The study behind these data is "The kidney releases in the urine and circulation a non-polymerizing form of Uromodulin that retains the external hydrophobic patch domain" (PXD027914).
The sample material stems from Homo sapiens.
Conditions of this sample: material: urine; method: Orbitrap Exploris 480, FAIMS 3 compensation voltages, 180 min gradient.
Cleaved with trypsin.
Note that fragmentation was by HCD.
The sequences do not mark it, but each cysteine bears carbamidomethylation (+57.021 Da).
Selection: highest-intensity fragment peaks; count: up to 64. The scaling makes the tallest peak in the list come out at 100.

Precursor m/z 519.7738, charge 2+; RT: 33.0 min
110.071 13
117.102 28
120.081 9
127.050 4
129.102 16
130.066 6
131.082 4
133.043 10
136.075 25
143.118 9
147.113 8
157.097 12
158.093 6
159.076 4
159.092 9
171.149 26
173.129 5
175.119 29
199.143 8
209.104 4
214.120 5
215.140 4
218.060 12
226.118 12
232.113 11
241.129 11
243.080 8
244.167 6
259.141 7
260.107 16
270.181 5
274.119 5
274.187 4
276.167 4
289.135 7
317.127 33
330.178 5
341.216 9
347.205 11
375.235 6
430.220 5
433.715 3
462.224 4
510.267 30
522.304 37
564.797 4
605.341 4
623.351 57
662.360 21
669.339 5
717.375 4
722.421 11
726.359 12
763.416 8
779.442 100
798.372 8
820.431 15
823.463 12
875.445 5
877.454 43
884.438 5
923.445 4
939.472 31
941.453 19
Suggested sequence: VCGVLYATR [near certain]
Calculated monoisotopic mass: 1037.5328 Da
Error: +0.2 ppm
Share of listed intensity explained: 51%
Bond coverage: 8 of 8
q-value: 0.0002
Protein: Olfactomedin-4 (OLFM4, Q6UX06)
Termini: one end was not made by the enzyme
Identified fragments: 779.44 y7 | 623.35 y5 | 317.13 b3 | 939.47 y8 | 510.27 y4 | 175.12 y1 | 136.08 Imm-Y | 129.10 internal-GV-CO | 260.11 b2 | 157.10 internal-GV | 218.06 internal-CG | 232.11 a2 | 347.21 y3 | 722.42 y6 | 133.04 Imm-C(cam) | 289.14 a3 | 259.14 y2-NH3 | 158.09 y1-NH3 | 270.18 internal-GVL | 330.18 y3-NH3 | 276.17 y2 | 605.34 y5-H2O